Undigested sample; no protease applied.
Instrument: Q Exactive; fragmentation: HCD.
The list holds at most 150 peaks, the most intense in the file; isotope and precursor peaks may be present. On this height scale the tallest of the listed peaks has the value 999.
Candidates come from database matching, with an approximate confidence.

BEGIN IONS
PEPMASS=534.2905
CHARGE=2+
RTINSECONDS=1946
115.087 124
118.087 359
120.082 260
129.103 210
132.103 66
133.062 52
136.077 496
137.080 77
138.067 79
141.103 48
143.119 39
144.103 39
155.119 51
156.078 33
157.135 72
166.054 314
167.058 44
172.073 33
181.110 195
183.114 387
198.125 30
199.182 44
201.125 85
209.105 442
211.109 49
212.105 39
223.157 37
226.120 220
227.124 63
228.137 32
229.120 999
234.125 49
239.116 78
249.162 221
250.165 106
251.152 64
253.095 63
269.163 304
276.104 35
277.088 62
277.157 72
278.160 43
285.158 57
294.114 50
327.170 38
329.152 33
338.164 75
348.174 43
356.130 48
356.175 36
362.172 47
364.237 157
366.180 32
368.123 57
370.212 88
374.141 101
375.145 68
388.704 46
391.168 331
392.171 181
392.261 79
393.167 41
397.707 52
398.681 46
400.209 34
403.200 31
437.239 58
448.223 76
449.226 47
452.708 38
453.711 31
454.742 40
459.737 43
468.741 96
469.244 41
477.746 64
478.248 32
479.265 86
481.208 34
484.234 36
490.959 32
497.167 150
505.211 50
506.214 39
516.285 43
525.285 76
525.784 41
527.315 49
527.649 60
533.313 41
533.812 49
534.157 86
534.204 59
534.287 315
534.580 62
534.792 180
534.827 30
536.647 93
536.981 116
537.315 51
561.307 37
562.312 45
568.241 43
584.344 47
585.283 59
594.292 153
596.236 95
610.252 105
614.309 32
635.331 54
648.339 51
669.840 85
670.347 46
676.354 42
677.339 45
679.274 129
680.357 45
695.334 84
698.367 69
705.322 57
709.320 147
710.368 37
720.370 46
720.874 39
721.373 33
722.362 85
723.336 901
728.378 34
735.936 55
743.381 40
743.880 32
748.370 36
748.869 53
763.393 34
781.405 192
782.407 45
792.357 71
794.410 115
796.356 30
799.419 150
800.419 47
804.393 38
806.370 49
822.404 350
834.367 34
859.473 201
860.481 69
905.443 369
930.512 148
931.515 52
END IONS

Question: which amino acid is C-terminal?
Leucine or isoleucine, symbol L/I.

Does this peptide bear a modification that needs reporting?
Negative.

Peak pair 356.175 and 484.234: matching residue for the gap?
Gap: 128.059 | Match: glutamine (Q) | Residue mass: 128.059

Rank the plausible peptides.
HAFQTLTHI [near certain, 99%]

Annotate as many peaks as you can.
y1 = 132.103; y2 = 269.163; y3 = 370.212; y5 = 584.344; y7 = 859.473; y8 = 930.512; b2 = 209.105; b3 = 356.175; b4 = 484.234; b5 = 585.283; b6 = 698.367; b7 = 799.419; b7 2+ = 400.209; b8 2+ = 468.741; y2-H2O = 251.152; b3-H2O = 338.164; b6-H2O = 680.357; b7-H2O = 781.405; b8-H2O 2+ = 459.737; a2 = 181.110; prec-H2O 2+ = 525.285; prec 2+ = 534.287; internal-AFQT = 448.223; immonium F = 120.082; internal-AFQT M+1 = 449.226; b8 2+ M+1 = 469.244; prec-H2O 2+ M+1 = 525.784; prec 2+ M+1 = 534.792; b7-H2O M+1 = 782.407; b7 M+1 = 800.419; y7 M+1 = 860.481; y8 M+1 = 931.515